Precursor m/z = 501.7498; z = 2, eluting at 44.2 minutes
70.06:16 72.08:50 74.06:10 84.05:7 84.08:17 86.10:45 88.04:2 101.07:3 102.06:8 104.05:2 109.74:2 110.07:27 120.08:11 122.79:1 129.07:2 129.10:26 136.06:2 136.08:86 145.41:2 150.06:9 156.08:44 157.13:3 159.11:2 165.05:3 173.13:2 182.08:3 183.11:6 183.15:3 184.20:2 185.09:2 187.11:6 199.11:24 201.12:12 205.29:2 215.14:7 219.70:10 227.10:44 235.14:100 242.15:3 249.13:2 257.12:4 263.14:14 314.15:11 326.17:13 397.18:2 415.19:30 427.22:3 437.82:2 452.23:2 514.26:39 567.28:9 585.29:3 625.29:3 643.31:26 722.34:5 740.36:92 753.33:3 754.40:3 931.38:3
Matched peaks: y1 +H 156.08, y2 +T 257.12, y3 +G 314.15, y4 +T 415.19, y5 +V 514.26, y6 +E 643.31, y7 +P 740.36, b2 +YV 263.14, y4-H2O 397.18, y6-H2O 625.29, y7-H2O 722.34, a2 235.14, int(VT-CO) 173.13, int(VT-H2O) 183.11, int(PE-CO) 199.11, int(VT) 201.12, int(PE) 227.10, int(VPE) 326.17, int(PEVT) 427.22, int(PEVTGT) 585.29, imm V 72.08, imm T 74.06, imm E-H2O 84.05, imm E 102.06, imm H 110.07, imm Y 136.08
Candidate: YVPEVTGTH (prob. 99%)
Calculated mass: 1001.4818 Da; Cleavages seen: 7 of 8; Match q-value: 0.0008; Protein match: Filamin-A (FLNA, P21333); Stretches of unproven order: Y1-V2

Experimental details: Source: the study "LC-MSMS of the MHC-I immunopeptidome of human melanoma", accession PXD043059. organism=Homo sapiens. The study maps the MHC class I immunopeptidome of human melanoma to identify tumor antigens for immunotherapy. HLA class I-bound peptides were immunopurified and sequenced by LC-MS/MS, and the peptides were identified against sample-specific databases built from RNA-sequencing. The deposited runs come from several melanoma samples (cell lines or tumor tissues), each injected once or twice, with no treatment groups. Protease digestion: not performed. Measured on orbitrap.